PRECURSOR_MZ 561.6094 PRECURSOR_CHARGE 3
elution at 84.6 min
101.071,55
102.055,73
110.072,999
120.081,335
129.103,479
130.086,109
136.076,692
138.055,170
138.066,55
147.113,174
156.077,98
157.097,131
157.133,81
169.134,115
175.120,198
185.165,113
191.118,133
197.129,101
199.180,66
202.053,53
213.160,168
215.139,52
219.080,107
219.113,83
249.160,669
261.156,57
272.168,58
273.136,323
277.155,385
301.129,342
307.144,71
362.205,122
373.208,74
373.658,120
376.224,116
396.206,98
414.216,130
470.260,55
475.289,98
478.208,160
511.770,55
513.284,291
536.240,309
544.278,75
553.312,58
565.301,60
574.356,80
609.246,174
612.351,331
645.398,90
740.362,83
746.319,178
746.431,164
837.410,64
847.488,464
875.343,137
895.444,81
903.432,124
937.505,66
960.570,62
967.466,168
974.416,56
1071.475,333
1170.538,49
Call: HYLVVPVEHMGNC[Carbamidomethyl]K (99%)
Precursor error: -0.3 ppm | Share of listed intensity explained: 67% | Bond coverage: 11 of 13 | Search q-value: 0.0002 | Taxon: Gallus gallus | Specificity: one end was not made by the enzyme | Residues the ladder does not order: H1-Y2, G11-N12
Fragment matches: 102.055 -> imm. E, 110.072 -> imm. H, 129.103 -> y1-H2O, 130.086 -> y1-NH3, 136.076 -> imm. Y, 147.113 -> y1, 169.134 -> VP-CO internal, 185.165 -> LV-CO internal, 197.129 -> VP internal, 213.160 -> LV internal, 249.160 -> YL-CO internal, 273.136 -> a2, 277.155 -> YL internal, 301.129 -> b2, 307.144 -> y2, 373.658 -> y6++, 376.224 -> YLV internal, 396.206 -> b3-H2O, 414.216 -> b3, 475.289 -> YLVV internal, 478.208 -> y4, 513.284 -> b4, 536.240 -> y9++, 609.246 -> y5, 612.351 -> b5, 746.319 -> y6, 875.343 -> y7, 937.505 -> b8, 974.416 -> y8, 1071.475 -> y9, 1170.538 -> y10

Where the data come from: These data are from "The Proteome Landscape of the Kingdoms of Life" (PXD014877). Sample details: organism: Gallus gallus; fraction: high-pH fraction 7. Digest: trypsin. Spectra were acquired by HCD fragmentation; the instrument was Q Exactive.